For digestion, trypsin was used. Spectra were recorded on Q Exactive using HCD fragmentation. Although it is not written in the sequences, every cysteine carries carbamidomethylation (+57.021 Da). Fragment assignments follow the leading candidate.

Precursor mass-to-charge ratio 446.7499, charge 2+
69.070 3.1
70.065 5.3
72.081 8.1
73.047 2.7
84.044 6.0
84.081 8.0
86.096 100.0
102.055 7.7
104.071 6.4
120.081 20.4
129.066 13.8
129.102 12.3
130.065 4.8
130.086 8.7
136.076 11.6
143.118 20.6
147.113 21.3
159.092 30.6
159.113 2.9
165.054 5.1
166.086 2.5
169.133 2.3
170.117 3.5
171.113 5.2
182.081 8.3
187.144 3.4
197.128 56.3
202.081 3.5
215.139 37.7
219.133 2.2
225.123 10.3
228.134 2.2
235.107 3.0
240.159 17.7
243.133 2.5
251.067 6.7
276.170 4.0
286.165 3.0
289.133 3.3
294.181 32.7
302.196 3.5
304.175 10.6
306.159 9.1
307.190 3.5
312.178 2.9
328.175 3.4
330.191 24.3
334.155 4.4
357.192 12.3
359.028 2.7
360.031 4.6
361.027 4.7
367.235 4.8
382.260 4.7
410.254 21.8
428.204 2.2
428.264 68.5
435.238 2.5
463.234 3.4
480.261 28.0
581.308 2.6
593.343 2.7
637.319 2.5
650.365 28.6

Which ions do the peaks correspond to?
y1+ +K (147.113); y2+ +F (294.181); y3+ +W (480.261); y4+ +L (593.343); y5+ +G (650.365); b2+ +EI (243.133); y1-H2O+ (129.102); y1-NH3+ (130.086); y2-H2O+ (276.170); y3-NH3+ (463.234); b2-H2O+ (225.123); b5-H2O+ (581.308); a1+ (102.055); a2+ (215.139); internal IG-CO (143.118); internal IG (171.113); internal WF-CO (306.159); internal WF (334.155); internal GLW (357.192); E-H2O immonium (84.044); K-NH3 immonium (84.081); L/I immonium (86.096); F immonium (120.081); W immonium (159.092)

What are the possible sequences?
EIGLWFK (0.99)

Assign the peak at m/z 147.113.
m/z 147.113: y1+, the last residue (K), charge 1+.

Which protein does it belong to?
Nucleoside diphosphate kinase II, chloroplastic (NDPK2, O64903, Arabidopsis thaliana), residues 208 to 214 (not unique: other genes encoding it, 1).

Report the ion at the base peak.
Peak m/z 86.096 -> L/I immonium: the immonium ion of leucine or isoleucine.

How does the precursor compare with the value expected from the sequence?
The mass error is -0.2 ppm, as the calculated m/z is 446.7500.